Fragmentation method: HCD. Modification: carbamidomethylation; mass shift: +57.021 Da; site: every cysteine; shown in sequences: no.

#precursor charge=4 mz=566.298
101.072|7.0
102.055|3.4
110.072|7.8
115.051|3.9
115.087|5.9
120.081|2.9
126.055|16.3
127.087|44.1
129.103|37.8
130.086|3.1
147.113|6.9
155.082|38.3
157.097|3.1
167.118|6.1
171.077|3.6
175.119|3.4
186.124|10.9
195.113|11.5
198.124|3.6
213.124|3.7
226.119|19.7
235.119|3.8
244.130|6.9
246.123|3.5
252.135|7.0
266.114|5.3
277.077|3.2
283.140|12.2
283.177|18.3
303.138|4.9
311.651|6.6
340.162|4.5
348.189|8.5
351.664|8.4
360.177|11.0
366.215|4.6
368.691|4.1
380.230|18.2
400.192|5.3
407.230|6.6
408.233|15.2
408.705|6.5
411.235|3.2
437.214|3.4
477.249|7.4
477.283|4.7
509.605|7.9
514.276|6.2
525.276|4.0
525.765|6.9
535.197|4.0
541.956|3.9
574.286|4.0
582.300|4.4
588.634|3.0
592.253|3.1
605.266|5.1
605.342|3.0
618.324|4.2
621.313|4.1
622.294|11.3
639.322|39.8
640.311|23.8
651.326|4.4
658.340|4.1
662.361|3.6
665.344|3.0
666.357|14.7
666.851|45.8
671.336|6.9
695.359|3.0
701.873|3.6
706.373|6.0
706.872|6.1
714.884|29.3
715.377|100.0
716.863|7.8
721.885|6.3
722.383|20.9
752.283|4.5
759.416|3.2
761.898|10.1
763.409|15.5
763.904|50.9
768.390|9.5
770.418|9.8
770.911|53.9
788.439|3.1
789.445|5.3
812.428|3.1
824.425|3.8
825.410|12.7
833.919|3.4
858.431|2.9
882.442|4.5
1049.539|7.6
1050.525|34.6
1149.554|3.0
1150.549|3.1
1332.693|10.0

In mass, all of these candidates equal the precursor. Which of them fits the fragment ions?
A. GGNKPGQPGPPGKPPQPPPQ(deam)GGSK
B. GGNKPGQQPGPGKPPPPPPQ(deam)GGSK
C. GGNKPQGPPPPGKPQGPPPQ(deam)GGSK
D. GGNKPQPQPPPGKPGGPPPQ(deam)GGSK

GGNKPQGPPPPGKPQGPPPQ(deam)GGSK, candidate C. Series b and y, matched ions: 12 for A, 9 for B, 22 for C and 9 for D.

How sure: 99%
Interpreted peaks: 101.072 = immonium Q, 115.051 = b2, 127.087 = internal GP-CO, 129.103 = y1-H2O, 130.086 = y1-NH3, 147.113 = y1, 155.082 = internal GP, 167.118 = internal PP-CO, 186.124 = internal GK, 195.113 = internal PP, 198.124 = internal PQ-CO, 226.119 = internal PQ, 252.135 = internal GPP, 283.140 = b6-NH3^2, 283.177 = internal PGK, 311.651 = b7-NH3^2, 340.162 = b4-NH3, 348.189 = y4, 360.177 = b8-NH3^2, 368.691 = b8^2, 380.230 = internal PPGK, 408.705 = b9-NH3^2, 411.235 = internal KPQG, 437.214 = b5-NH3, 477.249 = y15^3, 477.283 = internal PPPGK, 509.605 = y16^3, 514.276 = b11^2, 525.765 = y11^2, 541.956 = y17^3, 574.286 = y6, 582.300 = b6, 605.342 = internal PPGKPQ, 618.324 = y13^2, 621.313 = b7-H2O, 622.294 = b7-NH3, 639.322 = b7, 658.340 = y14-NH3^2, 666.851 = y14^2, 671.336 = y7, 706.373 = y15-H2O^2, 706.872 = y15-H2O^2 iso1, 715.377 = y15^2, 763.904 = y16^2, 768.390 = y8, 812.428 = y17^2, 825.410 = y9, 1049.539 = b23-H2O^2, 1050.525 = y11, 1332.693 = y14